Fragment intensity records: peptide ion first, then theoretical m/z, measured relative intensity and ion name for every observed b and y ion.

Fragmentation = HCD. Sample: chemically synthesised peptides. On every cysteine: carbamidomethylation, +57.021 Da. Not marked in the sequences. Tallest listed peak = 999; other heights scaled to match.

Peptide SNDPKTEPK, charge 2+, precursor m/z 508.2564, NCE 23
147.113/42 y1, 202.082/196 b2, 244.166/999 y2, 317.109/506 b3, 350.205/326 y6^2
373.208/21 y3, 407.719/127 y7^2, 435.204/17 b8^2, 464.740/76 y8^2, 474.256/76 y4
643.305/28 b6, 699.404/735 y6, 772.347/784 b7, 814.430/184 y7, 869.400/26 b8

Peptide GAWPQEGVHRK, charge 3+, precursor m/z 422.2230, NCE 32
129.066/61 b2, 147.113/53 y1, 303.214/34 y2, 315.145/29 b3, 363.206/20 y6^2
427.236/80 y7^2, 440.273/46 y3, 475.762/999 y8^2, 539.341/15 y4, 568.802/82 y9^2
596.363/116 y5, 725.405/214 y6, 853.464/107 y7, 950.517/23 y8

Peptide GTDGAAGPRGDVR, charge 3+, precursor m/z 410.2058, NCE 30
159.076/123 b2, 175.119/194 y1, 274.103/23 b3, 274.187/999 y2, 378.709/85 y7^2
389.214/19 y3, 414.228/121 y8^2, 449.746/58 y9^2, 478.257/319 y10^2, 535.771/457 y11^2

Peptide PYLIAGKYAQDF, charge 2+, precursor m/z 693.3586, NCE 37
166.086/108 y1, 261.123/999 b2, 281.113/38 y2, 374.207/394 b3, 409.172/26 y3
480.209/10 y4, 487.292/34 b4, 489.276/4 b9^2, 558.329/16 b5, 615.350/8 b6
643.272/19 y5, 743.445/6 b7, 771.367/36 y6, 828.389/71 y7, 899.426/106 y8
906.508/5 b8, 977.545/7 b9, 1012.510/37 y9, 1125.594/21 y10, 1288.657/6 y11

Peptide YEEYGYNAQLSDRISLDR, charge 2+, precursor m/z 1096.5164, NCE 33
175.119/999 y1, 290.146/75 y2, 293.113/316 b2, 403.230/49 y3, 422.156/225 b3
490.262/136 y4, 585.219/29 b4, 601.828/29 y10^2, 603.346/119 y5, 637.347/47 y11^2
642.241/63 b5, 694.368/52 y12^2, 759.447/157 y6, 775.900/43 y13^2, 804.410/86 y14^2
805.304/18 b6, 885.942/394 y15^2, 950.463/287 y16^2, 990.384/49 b8, 1014.985/78 y17^2
1433.586/45 b12, 1589.687/47 b13

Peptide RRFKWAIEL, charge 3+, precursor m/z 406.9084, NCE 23
132.102/241 y1, 261.145/21 y2, 294.690/6 b4^2, 374.229/5 y3, 387.730/11 b5^2
423.248/89 b6^2, 479.790/459 b7^2, 544.312/999 b8^2

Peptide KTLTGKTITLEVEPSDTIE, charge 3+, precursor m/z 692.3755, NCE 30
148.060/999 y1, 230.150/39 b2, 261.145/528 y2, 343.234/50 b3, 362.192/28 y3
422.269/17 b8^2, 444.282/72 b4, 472.792/20 b9^2, 501.303/44 b5, 529.334/51 b10^2
593.856/178 b11^2, 629.398/119 b6, 643.390/283 b12^2, 661.304/70 y6, 707.911/893 b13^2
730.446/34 b7, 756.438/83 b14^2, 799.954/101 b15^2, 843.530/92 b8, 857.467/480 b16^2
907.991/434 b17^2, 944.578/50 b9, 964.533/20 b18^2, 1057.662/91 b10, 1186.704/101 b11
1285.773/148 b12, 1414.815/456 b13